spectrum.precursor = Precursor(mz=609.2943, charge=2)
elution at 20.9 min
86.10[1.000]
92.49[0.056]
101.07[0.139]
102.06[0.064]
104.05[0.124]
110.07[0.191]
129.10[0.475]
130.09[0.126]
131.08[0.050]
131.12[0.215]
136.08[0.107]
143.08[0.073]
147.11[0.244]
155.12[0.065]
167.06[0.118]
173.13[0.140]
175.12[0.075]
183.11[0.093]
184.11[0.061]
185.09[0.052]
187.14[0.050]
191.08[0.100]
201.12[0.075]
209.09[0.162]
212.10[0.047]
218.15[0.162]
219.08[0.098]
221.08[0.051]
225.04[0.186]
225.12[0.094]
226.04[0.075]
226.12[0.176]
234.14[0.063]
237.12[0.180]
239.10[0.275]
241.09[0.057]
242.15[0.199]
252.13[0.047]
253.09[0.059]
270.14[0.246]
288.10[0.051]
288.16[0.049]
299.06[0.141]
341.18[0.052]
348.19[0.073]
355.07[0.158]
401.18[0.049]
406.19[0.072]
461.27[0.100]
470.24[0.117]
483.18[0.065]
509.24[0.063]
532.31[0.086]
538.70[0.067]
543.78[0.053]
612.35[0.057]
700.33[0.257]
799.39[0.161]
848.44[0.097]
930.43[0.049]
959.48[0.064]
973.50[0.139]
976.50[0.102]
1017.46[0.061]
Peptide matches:
1. LSSMVTEHDAK 99%
Elemental formula: C50H84N14O19S; Theoretical neutral mass: 1216.5758 Da; Precursor error: -1.4 ppm; Backbone bonds with an ion: 7 of 10
What each peak is: 147.11 is y1; 218.15 is y2; 470.24 is y4; 700.33 is y6; 799.39 is y7; 930.43 is y8; 1017.46 is y9; 509.24 is y9 2+; 201.12 is b2; 288.16 is b3; 129.10 is y1-H2O; 130.09 is y1-NH3; 183.11 is b2-H2O; 270.14 is b3-H2O; 401.18 is b4-H2O; 173.13 is a2; 483.18 is TEHD internal; 86.10 is imm L/I; 102.06 is imm E; 104.05 is imm M; 110.07 is imm H

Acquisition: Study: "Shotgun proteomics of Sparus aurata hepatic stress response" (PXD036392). Sample organism: Sparus aurata. Sample conditions: material: liver; trial: net handling; time: 45 days. Protein digestion was performed with trypsin. For these measurements the instrument was Q Exactive.